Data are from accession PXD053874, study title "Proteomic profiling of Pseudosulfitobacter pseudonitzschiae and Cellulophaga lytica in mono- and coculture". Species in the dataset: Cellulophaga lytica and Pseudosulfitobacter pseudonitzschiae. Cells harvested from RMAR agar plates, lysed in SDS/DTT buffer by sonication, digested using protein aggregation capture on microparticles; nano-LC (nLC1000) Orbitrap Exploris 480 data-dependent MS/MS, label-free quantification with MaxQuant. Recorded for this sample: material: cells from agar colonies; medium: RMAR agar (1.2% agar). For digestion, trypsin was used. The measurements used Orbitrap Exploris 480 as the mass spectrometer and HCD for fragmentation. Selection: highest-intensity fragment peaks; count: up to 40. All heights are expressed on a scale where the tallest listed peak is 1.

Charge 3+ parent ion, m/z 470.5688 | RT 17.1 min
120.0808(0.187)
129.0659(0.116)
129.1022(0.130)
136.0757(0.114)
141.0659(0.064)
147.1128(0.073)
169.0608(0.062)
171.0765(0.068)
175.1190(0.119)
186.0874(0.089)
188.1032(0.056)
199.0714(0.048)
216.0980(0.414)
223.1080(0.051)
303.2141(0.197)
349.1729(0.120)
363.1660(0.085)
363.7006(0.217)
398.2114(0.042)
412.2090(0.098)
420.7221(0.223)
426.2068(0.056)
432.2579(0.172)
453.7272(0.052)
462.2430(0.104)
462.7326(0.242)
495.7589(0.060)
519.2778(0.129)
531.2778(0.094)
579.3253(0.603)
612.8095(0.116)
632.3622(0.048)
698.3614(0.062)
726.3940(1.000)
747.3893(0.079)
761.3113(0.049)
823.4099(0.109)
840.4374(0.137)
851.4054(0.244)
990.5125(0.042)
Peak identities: y1-H2O 129.1022, imm Y 136.0757, y1 147.1128, b2-NH3 169.0608, b2 186.0874, y3 349.1729, y9++ 495.7589, y5 519.2778, y10++ 531.2778, y11++ 612.8095, y6 632.3622, y7 747.3893, b7-NH3 761.3113, y9 990.5125
Top hit: ANYADKDLGISDK (0.99)
PTMs: none
Precursor error: +0.8 ppm
Precursor neutral mass: 1408.685 Da
Order not fixed by the main ion series: A1-N2, D5-K6, G9-I10, S11-D12
Likely also present: TNFFEKR [z=2] - y1 175.1190, b2 216.0980, y2 303.2141, b3 363.1660, y3 432.2579, y4 579.3253, y5 726.3940, y6 840.4374